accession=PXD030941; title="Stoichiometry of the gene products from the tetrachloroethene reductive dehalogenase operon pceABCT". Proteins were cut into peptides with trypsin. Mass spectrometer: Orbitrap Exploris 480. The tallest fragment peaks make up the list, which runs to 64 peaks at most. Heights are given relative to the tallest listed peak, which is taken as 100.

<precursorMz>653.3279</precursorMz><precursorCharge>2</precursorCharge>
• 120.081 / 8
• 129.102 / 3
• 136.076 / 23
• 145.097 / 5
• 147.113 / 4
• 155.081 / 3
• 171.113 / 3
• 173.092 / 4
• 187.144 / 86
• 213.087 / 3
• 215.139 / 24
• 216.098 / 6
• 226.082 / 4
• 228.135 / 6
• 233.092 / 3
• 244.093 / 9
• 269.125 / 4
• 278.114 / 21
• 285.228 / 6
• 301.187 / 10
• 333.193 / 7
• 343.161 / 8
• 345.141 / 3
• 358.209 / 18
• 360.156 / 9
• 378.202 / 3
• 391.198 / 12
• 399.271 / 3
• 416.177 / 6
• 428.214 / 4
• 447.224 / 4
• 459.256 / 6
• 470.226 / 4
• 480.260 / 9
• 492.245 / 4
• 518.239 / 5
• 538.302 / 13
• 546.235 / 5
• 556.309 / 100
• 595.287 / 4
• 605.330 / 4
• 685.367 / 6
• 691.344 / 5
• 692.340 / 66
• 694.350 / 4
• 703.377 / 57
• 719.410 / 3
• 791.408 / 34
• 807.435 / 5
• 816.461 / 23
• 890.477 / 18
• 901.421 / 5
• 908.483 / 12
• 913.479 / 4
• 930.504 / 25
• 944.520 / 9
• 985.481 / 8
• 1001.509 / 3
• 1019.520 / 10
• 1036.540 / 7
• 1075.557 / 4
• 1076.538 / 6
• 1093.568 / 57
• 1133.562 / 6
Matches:
* ATNEVVPDFWK (high)
Elemental formula: C61H88N14O18
Calculated monoisotopic mass: 1304.6401 Da
Neutral mass: 1304.641 Da
Order not fixed by the main ion series: A1-T2
Peaks accounted for: 692.340 y5, 791.408 y6, 890.477 y7, 1019.520 y8, 360.156 internal PDF, 480.260 y3, 120.081 imm F, 343.161 internal NEV, 333.193 y2, 416.177 b4, 1133.562 y9, 546.235 internal PDFW, 145.097 a2, 595.287 y4, 269.125 b3-H2O, 173.092 b2, 147.113 y1, 129.102 y1-H2O, 155.081 b2-H2O, 1001.509 y8-H2O, 345.141 internal TNE